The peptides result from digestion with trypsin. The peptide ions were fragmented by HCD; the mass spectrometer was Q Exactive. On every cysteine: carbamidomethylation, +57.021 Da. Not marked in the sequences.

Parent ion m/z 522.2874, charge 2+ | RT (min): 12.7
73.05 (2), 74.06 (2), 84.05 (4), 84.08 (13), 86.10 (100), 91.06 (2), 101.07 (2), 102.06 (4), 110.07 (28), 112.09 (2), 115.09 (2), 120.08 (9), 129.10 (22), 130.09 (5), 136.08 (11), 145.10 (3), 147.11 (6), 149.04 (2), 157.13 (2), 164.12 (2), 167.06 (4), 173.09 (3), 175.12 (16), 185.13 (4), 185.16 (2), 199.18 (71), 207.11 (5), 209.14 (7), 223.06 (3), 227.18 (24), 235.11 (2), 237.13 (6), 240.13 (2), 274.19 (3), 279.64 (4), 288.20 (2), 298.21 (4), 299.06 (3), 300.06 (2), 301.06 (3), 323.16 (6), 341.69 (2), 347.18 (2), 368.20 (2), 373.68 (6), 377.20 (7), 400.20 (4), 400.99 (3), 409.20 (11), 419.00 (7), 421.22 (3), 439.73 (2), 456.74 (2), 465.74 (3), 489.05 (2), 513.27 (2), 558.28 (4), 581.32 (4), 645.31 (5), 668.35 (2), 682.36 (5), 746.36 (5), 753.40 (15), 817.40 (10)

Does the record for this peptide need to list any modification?
Yes. Modification list: oxidation on M7.

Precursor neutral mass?
From (m/z − 1.00728) × 2 we get 1042.560 Da.

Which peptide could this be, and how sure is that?
LIATSHM[Oxidation]VR
Probability correct: 0.99

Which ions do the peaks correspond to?
74.06: imm T
86.10: imm L/I
110.07: imm H
112.09: imm R-NH3
145.10: int AT-CO
157.13: int IA-CO
173.09: int AT
175.12: y1
185.13: int IA
199.18: a2
227.18: b2
274.19: y2
279.64: y4(2+)
298.21: b3
323.16: y5(2+)
341.69: y6-CH4SO(2+)
373.68: y6(2+)
377.20: y7-CH4SO(2+)
400.20: y7-H2O(2+)
409.20: y7(2+)
421.22: y3
456.74: y8-H2O(2+)
465.74: y8(2+)
558.28: y4
581.32: y5-CH4SO
645.31: y5
682.36: y6-CH4SO
746.36: y6
753.40: y7-CH4SO
817.40: y7

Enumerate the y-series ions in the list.
y1, y2, y3, y4, y5, y6, y7 and y8.